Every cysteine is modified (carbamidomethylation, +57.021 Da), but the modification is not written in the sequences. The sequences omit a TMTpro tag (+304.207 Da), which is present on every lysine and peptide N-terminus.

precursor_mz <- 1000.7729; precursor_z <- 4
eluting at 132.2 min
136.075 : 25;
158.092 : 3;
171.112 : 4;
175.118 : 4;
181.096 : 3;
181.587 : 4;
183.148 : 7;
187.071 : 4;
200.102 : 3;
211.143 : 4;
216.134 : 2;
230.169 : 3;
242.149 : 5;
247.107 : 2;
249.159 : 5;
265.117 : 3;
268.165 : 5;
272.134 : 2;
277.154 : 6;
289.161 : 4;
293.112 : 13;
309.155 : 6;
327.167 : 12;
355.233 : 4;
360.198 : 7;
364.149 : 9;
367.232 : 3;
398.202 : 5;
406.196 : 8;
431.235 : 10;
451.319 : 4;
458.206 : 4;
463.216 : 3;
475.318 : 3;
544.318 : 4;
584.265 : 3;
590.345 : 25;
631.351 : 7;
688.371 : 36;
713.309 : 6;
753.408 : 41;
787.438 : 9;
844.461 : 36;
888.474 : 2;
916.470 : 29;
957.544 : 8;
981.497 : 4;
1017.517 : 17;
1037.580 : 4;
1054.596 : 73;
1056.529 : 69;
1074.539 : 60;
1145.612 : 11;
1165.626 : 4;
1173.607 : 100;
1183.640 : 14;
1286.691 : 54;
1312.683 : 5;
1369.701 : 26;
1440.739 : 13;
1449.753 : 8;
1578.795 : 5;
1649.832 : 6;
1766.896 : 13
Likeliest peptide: GLDYYTGVIYEAVLLQMPTQAGEEPLGVGSIAAGGR
Confidence: almost certain, 99%
Could also be: none
Chemical formula: C173[13C]7H284N42[15N]2O56S; Precursor mass error: +0.0 ppm; Matched intensity: 97%; Cleavages seen: 27 of 35; Source protein: Histidine--tRNA ligase, cytoplasmic (Hars1, Q61035); Protein positions: 327-362; Organism: Mus musculus; Observed mass: 3999.062 Da; Residues the ladder does not order: G1-L2, V13-M17, P18-Q20
Peak identities:
136.075 immonium Y
158.092 y1-17
171.112 internal-AV
175.118 y1
183.148 internal-PL-28
187.071 internal-GE
200.102 internal-QA
211.143 internal-PL
242.149 internal-LQ
247.107 internal-YT-18
249.159 internal-IY-28
265.117 internal-YT
268.165 internal-PLG
272.134 y3-17
277.154 internal-IY
289.161 y3
293.112 internal-YE
309.155 internal-PTQ-18
327.167 internal-PTQ
355.233 internal-LLQ
360.198 y4
364.149 internal-YEA
367.232 internal-PLGV
398.202 internal-PTQA
406.196 internal-IYE
431.235 y5
458.206 internal-QMPT
463.216 internal-YEAV
475.318 b2
544.318 y6
584.265 internal-PTQAGE
590.345 b3
631.351 y7
688.371 y8
753.408 b4
787.438 y9
844.461 y10
888.474 a5
916.470 b5
957.544 y11
1017.517 b6
1054.596 y12
1056.529 b7-18
1074.539 b7
1145.612 a8
1165.626 y13-18
1173.607 b8
1183.640 y13
1286.691 b9
1312.683 y14
1369.701 y15
1440.739 y16
1449.753 b10
1578.795 b11
1649.832 b12
1766.896 y19

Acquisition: The sample derives from Mus musculus. Recorded for this sample: material: chondrocytes; extract: total protein (unenriched); fraction: 12. Peptides were produced with trypsin as the protease. MS used: Orbitrap Fusion Lumos.